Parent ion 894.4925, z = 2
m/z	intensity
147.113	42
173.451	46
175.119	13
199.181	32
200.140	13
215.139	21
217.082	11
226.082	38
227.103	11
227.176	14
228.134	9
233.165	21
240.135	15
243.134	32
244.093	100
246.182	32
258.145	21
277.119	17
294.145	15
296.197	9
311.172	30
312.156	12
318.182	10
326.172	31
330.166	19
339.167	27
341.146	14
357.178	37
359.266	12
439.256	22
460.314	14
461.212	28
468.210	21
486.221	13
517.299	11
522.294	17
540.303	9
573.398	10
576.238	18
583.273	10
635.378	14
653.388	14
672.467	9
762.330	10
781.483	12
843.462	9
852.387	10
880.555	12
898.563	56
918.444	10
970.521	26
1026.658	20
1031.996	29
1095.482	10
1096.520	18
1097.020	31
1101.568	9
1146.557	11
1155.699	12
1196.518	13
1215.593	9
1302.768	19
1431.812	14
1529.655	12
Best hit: ENIEFEKPEVLTLVK (99%)
Modifications: none | Calculated monoisotopic mass: 1786.9717 Da | Mass error: -0.7 ppm | Share of listed intensity explained: 57% | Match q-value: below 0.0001 | Protein's organism: Fusobacterium nucleatum | Neutral mass: 1786.970 Da | Residues whose order the peaks leave open: E1-N2, P8-E9
Marked peaks: {"147.113": "y1", "200.140": "NI-28 internal", "215.139": "LT internal", "226.082": "b2-18", "227.103": "PE internal", "228.134": "NI internal", "240.135": "EK-18 internal", "243.134": "IE internal", "244.093": "b2", "246.182": "y2", "258.145": "EK internal", "277.119": "EF internal", "326.172": "PEV internal", "339.167": "b3-18", "357.178": "b3", "359.266": "y3", "439.256": "PEVL internal", "460.314": "y4", "468.210": "b4-18", "486.221": "b4", "540.303": "PEVLT internal", "573.398": "y5", "653.388": "PEVLTL internal", "672.467": "y6", "762.330": "b6", "880.555": "y8-18", "898.563": "y8", "1026.658": "y9", "1155.699": "y10", "1215.593": "b10", "1302.768": "y11", "1431.812": "y12"}

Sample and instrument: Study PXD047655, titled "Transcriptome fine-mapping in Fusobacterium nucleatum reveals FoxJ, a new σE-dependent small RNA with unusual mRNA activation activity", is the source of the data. Organism: Fusobacterium nucleatum subsp. nucleatum ATCC 23726. Enzyme: trypsin. Spectra were recorded on Orbitrap Fusion using HCD fragmentation.